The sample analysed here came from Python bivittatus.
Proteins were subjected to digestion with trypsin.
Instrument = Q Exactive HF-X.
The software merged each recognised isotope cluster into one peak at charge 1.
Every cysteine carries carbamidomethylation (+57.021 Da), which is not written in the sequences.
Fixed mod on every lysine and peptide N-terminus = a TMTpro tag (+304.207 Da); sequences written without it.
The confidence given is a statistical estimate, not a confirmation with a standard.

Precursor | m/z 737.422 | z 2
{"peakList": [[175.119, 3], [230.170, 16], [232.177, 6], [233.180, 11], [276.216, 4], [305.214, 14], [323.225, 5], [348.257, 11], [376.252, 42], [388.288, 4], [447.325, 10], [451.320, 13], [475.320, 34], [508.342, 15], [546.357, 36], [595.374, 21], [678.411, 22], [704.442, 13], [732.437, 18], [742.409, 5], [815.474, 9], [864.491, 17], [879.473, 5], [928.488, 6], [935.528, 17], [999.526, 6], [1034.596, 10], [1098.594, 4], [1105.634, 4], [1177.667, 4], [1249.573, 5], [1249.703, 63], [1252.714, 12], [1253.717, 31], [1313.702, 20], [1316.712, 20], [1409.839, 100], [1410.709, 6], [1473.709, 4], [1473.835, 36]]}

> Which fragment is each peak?
451.320 y1 +K | 508.342 y2 +G | 595.374 y3 +S | 742.409 y4 +M[Oxidation] | 928.488 y5 +W | 999.526 y6 +A | 1098.594 y7 +V | 376.252 b1 +A | 475.320 b2 +V | 546.357 b3 +A | 732.437 b4 +W | 879.473 b5 +M[Oxidation] | 678.411 y4-CH4SO | 864.491 y5-CH4SO | 935.528 y6-CH4SO | 1034.596 y7-CH4SO | 815.474 b5-CH4SO | 348.257 a1 | 447.325 a2 | 704.442 a4 | 1473.835 p | 305.214 intact tag

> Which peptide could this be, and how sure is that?
AVAWM[Oxidation]SGK
ID confidence: very high
Lower-ranked matches: -

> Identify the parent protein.
ATP-dependent 6-phosphofructokinase (PFKM, A0A9F2QW88), residues 727 to 734.

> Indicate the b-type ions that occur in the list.
b1, b2, b3, b4 and b5.